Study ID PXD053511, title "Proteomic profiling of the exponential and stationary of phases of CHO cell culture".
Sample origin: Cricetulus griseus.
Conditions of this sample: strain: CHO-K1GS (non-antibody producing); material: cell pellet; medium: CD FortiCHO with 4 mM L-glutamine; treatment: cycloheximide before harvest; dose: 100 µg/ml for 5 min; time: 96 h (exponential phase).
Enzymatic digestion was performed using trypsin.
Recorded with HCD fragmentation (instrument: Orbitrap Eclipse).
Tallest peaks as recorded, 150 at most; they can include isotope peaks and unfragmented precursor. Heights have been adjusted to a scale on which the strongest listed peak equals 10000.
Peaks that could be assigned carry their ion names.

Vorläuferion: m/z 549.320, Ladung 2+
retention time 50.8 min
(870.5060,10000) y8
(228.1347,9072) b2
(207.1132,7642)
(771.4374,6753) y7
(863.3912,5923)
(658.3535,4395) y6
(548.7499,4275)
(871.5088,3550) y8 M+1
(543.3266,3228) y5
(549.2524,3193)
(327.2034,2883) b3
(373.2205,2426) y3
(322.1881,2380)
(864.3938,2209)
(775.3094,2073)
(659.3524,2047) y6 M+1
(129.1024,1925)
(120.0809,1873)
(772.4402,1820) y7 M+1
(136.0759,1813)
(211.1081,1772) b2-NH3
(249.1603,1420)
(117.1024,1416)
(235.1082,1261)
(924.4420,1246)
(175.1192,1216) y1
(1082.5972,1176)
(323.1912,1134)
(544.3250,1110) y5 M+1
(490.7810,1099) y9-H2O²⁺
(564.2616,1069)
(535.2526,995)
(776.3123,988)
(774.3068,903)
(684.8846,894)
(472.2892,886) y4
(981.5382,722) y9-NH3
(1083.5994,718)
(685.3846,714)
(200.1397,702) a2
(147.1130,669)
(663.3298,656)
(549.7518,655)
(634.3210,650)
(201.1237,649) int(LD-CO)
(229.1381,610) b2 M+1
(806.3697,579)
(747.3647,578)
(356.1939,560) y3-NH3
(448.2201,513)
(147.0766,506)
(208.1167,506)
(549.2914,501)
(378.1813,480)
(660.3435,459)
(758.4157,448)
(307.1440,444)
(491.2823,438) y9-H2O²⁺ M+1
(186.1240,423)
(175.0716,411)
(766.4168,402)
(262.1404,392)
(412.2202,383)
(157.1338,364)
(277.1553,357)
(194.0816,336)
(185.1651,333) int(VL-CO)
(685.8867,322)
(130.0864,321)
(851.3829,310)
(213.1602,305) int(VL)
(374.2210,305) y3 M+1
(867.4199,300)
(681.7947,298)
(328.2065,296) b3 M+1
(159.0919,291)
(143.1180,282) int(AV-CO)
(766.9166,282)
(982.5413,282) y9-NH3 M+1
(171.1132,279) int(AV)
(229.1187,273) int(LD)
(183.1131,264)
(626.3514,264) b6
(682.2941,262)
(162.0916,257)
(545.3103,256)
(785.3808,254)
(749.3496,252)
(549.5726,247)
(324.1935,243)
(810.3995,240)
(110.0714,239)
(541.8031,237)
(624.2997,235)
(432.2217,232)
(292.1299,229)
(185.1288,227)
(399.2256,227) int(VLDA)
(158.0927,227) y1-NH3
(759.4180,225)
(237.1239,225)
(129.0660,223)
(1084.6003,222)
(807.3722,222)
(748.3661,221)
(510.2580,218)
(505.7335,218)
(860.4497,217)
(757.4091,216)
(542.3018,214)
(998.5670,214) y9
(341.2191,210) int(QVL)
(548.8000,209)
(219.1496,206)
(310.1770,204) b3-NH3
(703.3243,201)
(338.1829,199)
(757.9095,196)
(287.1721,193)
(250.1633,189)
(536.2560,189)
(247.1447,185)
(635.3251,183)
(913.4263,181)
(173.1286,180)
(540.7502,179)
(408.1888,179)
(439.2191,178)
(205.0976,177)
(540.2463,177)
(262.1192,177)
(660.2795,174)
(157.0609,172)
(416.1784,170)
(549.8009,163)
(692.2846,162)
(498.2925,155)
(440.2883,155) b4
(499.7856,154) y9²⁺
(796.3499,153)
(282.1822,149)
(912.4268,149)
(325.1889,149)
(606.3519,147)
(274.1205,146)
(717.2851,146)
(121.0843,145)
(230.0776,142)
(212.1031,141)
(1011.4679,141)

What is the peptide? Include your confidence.
VQVLDAVPTR, very strong
Likely also present: SFGGDVSWDK [z=2] - y1 147.1130, b2 235.1082, y2 262.1404, b3 292.1299, y3 448.2201, y4 535.2526, y5 634.3210, y6 749.3496, y7 806.3697, y8 863.3912